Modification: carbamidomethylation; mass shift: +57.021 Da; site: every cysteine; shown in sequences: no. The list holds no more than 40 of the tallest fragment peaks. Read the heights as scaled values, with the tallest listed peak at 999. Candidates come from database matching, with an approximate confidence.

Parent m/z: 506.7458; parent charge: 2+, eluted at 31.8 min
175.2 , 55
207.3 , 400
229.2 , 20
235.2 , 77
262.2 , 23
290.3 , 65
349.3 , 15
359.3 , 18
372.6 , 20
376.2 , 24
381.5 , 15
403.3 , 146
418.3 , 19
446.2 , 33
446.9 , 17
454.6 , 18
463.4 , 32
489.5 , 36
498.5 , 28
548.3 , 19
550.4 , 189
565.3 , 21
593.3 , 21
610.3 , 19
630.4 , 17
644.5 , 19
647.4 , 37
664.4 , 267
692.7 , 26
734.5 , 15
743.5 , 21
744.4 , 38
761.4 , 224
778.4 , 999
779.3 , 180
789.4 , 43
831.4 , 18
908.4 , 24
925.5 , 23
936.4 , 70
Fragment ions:
- y(1), 175.2
- a(2), 207.3
- b(2), 235.2
- y(2), 290.3
- b(3), 349.3
- y(3), 403.3
- b(4)-17, 446.2
- y(4), 550.4
- b(5)-17, 593.3
- b(5), 610.3
- y(5)-17, 647.4
- y(5), 664.4
- y(6)-17, 761.4
- y(6), 778.4
- y(6) iso1, 779.3
- y(7)-17, 908.4
- y(7), 925.5
Peptide matches:
  SFNNFLDR | 0.99
Mods: none; Chemical formula: C45H65N13O14; Monoisotopic mass: 1011.4774 Da; Precursor neutral mass: 1011.477 Da; Order not shown by the fragments: none

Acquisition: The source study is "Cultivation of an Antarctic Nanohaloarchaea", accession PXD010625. Recorded for this sample: run type: fraction series; organism: Candidatus Nanohaloarchaeum antarcticus with Halorubrum lacusprofundi (enrichment co-culture); material: cells (whole cell protein extract); extract: SDS-PAGE gel slice, in-gel trypsin digest; fraction: gel slice 52-95 kDa. Proteins were digested with trypsin. Instrument used: Orbitrap Fusion Lumos. Fragment tolerance: 0.5 m/z.